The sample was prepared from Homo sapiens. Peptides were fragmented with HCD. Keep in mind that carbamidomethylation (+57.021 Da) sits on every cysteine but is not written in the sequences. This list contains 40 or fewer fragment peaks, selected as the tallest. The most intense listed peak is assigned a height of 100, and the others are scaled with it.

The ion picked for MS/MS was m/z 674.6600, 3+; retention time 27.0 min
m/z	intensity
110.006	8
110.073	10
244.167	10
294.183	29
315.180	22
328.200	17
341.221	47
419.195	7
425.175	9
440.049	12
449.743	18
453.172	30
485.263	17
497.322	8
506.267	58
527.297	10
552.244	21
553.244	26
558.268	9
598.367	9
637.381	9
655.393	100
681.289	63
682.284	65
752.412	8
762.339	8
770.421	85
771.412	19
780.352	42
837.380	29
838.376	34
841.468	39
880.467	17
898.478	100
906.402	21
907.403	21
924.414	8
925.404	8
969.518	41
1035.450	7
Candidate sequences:
1) [Carbamyl]-GTDHVEVGSQAGADGTRPPK: 0.90
Explained intensity: 62% | Cleavages seen: 12 of 19 | From protein: Oxidoreductase-like domain-containing protein 1 (OXLD1, Q5BKU9) | Neutral mass: 2020.958 Da
Identified fragments: 110.07 is Imm-H; 244.17 is y2; 315.18 is int(GTR); 328.20 is y6++; 341.22 is y3; 449.74 is y9++; 485.26 is y10++; 497.32 is y4; 553.24 is b5; 598.37 is y5; 637.38 is y6-H2O; 655.39 is y6; 682.28 is b6; 752.41 is y7-H2O; 770.42 is y7; 838.38 is b8; 880.47 is y9-H2O; 898.48 is y9; 907.40 is b9-H2O; 925.40 is b9; 969.52 is y10; 1035.45 is b10-H2O